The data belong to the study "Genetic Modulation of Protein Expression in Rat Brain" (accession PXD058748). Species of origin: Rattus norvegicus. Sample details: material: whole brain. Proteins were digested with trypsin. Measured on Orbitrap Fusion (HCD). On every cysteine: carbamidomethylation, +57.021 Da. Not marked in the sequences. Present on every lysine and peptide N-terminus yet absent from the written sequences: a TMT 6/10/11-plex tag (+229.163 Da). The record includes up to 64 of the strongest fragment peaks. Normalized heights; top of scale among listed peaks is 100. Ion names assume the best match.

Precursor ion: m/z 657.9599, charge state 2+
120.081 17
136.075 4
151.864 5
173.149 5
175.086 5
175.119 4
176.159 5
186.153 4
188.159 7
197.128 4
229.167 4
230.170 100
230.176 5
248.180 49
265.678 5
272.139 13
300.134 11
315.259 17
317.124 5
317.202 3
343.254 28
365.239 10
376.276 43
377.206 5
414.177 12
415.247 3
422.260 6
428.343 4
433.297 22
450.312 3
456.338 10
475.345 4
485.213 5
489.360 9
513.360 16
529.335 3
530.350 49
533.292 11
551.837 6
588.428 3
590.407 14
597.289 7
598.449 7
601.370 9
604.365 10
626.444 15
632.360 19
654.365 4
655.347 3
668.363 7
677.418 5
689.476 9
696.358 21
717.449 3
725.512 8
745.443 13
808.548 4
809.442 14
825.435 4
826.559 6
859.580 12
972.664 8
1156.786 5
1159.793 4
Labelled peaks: 376.276 [y1 +K], 489.360 [y2 +L], 590.407 [y3 +T], 689.476 [y4 +V], 859.580 [y6 +GI], 972.664 [y7 +I], 343.254 [b1 +L], 456.338 [b2 +I], 513.360 [b3 +G], 626.444 [b4 +I], 725.512 [b5 +V], 826.559 [b6 +T], 808.548 [b6-H2O], 315.259 [a1], 428.343 [a2], 598.449 [a4], 230.170 [whole tag]
Putative peptide: LIGIVTLK
Estimated confidence: 99%
Close rivals: none close
Chemical formula: C57[13C]8H117N11[15N]2O14 | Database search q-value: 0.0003 | Taxon: Rattus norvegicus